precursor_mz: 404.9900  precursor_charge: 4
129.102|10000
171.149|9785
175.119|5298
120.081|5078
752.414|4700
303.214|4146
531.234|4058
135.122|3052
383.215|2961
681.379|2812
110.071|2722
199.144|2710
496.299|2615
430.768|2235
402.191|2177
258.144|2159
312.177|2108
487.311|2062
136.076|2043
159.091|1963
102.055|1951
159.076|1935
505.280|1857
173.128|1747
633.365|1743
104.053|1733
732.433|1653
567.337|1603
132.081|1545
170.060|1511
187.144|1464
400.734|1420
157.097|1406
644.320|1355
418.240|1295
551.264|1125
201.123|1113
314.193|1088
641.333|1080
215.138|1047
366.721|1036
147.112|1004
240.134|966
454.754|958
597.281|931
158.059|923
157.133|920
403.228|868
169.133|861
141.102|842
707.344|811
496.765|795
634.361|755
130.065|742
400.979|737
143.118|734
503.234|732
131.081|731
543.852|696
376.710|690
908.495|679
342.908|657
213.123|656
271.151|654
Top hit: [+43.0058]-RAMELLKVSKDKR (fairly high, 90%)
Calculated monoisotopic mass: 1615.9192 Da | Mass error: +7.2 ppm | Intensity explained: 27% | Bonds covered: 10 of 12 | Source protein: Large ribosomal subunit protein eL36 (RPL36, Q9Y3U8) | Protein positions: 56-68 | Order taken from the database: R1-A2, S9-K10
Interpreted peaks:
y1: 175.119
y2: 303.214
b4: 531.234
y7^2+: 430.768
b3: 402.191
y8^2+: 487.311
imm. E: 102.055
y5: 633.365
imm. M: 104.053
y6: 732.433
parent-NH3^4+: 400.734
b5: 644.320
y3: 418.240
y6^2+: 366.721
y9^2+: 543.852
b2: 271.151

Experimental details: The biological source of the sample is Homo sapiens. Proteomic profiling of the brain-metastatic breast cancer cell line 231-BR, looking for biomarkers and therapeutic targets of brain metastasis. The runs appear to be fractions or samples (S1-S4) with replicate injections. Proteolytic enzyme: trypsin. The data were collected using HCD fragmentation.